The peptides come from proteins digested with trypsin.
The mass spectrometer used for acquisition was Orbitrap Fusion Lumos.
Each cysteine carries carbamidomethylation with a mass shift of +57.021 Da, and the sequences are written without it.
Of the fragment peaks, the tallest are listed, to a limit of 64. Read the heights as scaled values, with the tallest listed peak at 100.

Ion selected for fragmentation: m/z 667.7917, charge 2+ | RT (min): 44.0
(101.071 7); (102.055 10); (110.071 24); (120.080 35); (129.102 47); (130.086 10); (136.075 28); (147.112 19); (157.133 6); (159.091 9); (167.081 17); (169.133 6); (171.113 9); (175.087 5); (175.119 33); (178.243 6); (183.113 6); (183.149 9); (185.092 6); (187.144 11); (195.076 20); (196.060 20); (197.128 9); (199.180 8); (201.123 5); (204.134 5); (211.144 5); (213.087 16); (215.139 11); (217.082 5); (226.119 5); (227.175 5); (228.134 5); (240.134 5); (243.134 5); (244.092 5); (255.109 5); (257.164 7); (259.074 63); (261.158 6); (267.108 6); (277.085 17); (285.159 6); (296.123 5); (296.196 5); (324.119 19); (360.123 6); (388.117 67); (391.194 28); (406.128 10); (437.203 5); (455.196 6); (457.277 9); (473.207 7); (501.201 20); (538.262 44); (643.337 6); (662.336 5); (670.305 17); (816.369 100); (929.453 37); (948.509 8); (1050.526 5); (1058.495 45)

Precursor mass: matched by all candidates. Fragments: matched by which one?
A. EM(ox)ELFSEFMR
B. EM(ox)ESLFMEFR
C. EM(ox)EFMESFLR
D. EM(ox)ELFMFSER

D, that is, EM(ox)ELFMFSER. The b and y ion matches total 6 for A, 5 for B, 5 for C and 8 for D.

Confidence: 0.99
Peak identities: 175.119: y1; 391.194: y3; 538.262: y4; 816.369: y6; 929.453: y7; 1058.495: y8; 277.085: b2; 406.128: b3; 213.087: b2-CH4SO; 259.074: b2-H2O; 388.117: b3-H2O; 501.201: b4-H2O; 102.055: a1; 215.139: internal EL-CO; 217.082: internal SE; 243.134: internal EL; 261.158: internal LF; 120.080: imm. F